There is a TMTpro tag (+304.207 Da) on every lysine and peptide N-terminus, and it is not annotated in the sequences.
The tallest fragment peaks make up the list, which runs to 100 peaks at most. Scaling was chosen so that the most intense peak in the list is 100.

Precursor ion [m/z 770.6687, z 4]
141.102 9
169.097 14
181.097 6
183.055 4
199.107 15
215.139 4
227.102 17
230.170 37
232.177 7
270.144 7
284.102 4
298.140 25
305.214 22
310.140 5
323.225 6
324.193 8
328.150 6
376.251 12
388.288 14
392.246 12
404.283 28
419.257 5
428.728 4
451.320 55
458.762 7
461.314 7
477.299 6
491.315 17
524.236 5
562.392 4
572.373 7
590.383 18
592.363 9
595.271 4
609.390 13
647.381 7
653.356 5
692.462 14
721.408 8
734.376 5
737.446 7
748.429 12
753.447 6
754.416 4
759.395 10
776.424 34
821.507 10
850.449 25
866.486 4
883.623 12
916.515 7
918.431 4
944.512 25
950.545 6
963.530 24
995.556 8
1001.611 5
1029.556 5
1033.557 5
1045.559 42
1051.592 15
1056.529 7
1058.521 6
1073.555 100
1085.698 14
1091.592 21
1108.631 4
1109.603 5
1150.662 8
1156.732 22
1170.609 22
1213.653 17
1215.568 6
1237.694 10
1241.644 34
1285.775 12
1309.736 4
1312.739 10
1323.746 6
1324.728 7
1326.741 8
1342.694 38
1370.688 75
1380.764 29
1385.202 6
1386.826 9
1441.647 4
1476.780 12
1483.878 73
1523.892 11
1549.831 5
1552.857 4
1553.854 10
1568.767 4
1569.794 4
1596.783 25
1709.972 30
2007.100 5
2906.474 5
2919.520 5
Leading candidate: RGEEPAEPAEPEPTEAW[Oxidation]KK 90%
PTMs: oxidation on W17
Calculated monoisotopic mass: 3078.6444 Da
Error: +0.4 ppm
Share of listed intensity explained: 60%
Bond coverage: 16 of 18
Species: Mus musculus
Observed mass: 3078.646 Da
Stretches of unproven order: G2-E3, P5-A6
Ions assigned: y1 (451.320); y2 (883.623); y3 (1085.698); y4 (1156.732); y5 (1285.775); y6 (1386.826); y7 (1483.878); y9 (1709.972); y12 (2007.100); b1 (461.314); b3 (647.381); b3^2+ (324.193); b4 (776.424); b6 (944.512); b7 (1073.555); b8 (1170.609); b9 (1241.644); b10 (1370.688); b11^2+ (734.376); b12 (1596.783); b4-NH3 (759.395); b5-NH3^2+ (428.728); b7-NH3 (1056.529); a4 (748.429); a6 (916.515); a7 (1045.559); a9 (1213.653); a10 (1342.694); int. PA-CO (141.102); int. PA (169.097); int. PT-H2O (181.097); int. PT (199.107); int. EP (227.102); int. EPA (298.140); int. EPT-H2O (310.140); int. EPT (328.150); int. PAEPE (524.236); int. PAEPAE (595.271); int. PTEAW[Oxidation]K (1033.557); cleaved tag (305.214)

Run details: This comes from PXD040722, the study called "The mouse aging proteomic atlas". The sample comes from Mus musculus. Sample details: strain: C57BL/6J; genotype: wild type; mixed in run: ages 6, 15, 24 and 30 months. Digestion: trypsin. Spectra were acquired on Orbitrap Fusion Lumos.